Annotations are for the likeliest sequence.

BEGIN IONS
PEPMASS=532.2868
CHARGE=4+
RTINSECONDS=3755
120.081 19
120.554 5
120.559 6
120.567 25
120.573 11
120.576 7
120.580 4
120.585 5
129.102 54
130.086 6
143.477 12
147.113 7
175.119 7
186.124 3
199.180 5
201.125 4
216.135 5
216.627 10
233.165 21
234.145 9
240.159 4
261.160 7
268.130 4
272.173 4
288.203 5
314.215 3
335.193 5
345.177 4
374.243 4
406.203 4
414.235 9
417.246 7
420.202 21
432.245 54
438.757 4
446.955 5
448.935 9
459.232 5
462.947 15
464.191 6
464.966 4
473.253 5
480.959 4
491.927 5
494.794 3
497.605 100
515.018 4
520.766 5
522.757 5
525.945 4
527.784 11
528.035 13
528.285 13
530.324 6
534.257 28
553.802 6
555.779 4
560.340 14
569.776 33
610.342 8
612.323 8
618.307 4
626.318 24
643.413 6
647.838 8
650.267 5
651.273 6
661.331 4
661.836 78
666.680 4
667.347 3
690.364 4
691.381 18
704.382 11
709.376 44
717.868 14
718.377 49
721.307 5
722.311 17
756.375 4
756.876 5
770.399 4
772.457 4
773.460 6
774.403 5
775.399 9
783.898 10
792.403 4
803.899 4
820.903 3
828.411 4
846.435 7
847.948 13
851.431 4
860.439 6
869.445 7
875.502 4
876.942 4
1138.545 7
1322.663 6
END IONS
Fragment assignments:
immonium F: 120.08
y1-H2O: 129.10
y1-NH3: 130.09
y1: 147.11
y2-H2O: 216.14
y4²⁺: 216.63
a2: 233.17
y2: 234.15
b2: 261.16
y3: 335.19
b3: 374.24
y4-H2O: 414.24
y4: 432.25
y9²⁺: 494.79
parent-H2O⁴⁺: 527.78
parent-NH3⁴⁺: 528.04
parent-NH3⁴⁺+i: 528.29
y5: 560.34
y6: 691.38
parent³⁺: 709.38
y14²⁺: 756.38
y14²⁺+i: 756.88
b15²⁺: 847.95
y8: 875.50
y16²⁺: 876.94
b10: 1138.55
b12: 1322.66
Call: FLILQGEVEAIALMKPTSK with a calcium ion in place of two protons (+37.947 Da); the site is not settled (good, 90%)
Source protein: Chromosome condensation protein dpy-27 (dpy-27, P48996); Organism: Caenorhabditis elegans

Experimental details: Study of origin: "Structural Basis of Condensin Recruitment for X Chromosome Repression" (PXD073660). Taxonomy: Caenorhabditis elegans. Conditions of this sample: treatment: BS3 cross-linking; dose: 0.5 mM BS3; extract: in-gel trypsin digest of cross-linked bands. The peptides result from digestion with trypsin. Spectrometer: Orbitrap Ascend.